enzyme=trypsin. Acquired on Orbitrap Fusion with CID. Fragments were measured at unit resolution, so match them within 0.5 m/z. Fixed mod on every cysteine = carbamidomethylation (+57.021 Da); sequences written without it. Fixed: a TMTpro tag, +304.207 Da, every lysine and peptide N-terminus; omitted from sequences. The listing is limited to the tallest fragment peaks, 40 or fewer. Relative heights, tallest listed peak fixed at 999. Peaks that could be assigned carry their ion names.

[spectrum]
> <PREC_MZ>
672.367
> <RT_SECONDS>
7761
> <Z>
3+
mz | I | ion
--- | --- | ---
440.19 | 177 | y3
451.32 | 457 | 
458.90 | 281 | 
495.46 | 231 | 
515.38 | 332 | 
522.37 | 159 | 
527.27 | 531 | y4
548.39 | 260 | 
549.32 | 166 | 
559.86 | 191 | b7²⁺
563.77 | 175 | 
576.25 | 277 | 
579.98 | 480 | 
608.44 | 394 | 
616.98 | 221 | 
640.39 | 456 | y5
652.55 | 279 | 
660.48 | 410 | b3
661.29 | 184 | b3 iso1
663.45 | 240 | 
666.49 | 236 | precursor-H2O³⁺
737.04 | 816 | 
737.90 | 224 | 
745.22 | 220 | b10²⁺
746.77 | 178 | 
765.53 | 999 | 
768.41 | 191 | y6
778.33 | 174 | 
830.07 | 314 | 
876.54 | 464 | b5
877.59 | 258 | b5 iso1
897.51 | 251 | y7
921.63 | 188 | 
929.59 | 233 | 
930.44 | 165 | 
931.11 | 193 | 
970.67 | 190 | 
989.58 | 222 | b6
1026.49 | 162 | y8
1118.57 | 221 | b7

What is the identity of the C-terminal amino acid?
That is arginine (R).

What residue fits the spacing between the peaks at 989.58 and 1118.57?
A residue mass of 129.04, that of glutamate (E), matches the observed gap of 128.99.

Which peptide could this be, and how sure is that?
ILESELEEQLSQHR [high, 99%]

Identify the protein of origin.
Pericentrin (PCNT, O95613), residues 1438 to 1451.